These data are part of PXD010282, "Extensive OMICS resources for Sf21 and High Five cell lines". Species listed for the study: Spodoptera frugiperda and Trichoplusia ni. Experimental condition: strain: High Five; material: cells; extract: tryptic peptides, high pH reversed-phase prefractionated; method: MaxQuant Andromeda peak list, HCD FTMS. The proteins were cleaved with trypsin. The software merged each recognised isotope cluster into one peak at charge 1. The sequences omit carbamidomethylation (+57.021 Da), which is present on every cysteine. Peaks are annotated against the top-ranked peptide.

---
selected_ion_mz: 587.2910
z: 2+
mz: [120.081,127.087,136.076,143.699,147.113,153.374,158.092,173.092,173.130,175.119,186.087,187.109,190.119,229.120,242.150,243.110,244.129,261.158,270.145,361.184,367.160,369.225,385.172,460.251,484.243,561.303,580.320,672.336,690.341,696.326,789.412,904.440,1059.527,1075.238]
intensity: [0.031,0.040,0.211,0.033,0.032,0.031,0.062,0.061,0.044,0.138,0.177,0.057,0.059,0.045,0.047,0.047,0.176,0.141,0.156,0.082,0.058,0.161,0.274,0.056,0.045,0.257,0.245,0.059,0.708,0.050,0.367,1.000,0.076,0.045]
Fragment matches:
158.092 y1-NH3
175.119 y1
229.120 internal-ID
242.150 a2
270.145 b2
361.184 y3
367.160 b3-H2O
385.172 b3
460.251 y4
484.243 b4
561.303 y5
672.336 y6-H2O
690.341 y6
696.326 b6-H2O
789.412 y7
904.440 y8
Putative IDs:
1) (+27.99)-QIDVETVGER, 0.90
Mods: formylation on the N-terminus
Molecular formula: C48H80N14O20
Cleavages seen: 7 of 9
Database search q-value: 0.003
Order taken from the database: Q1-I2, G8-E9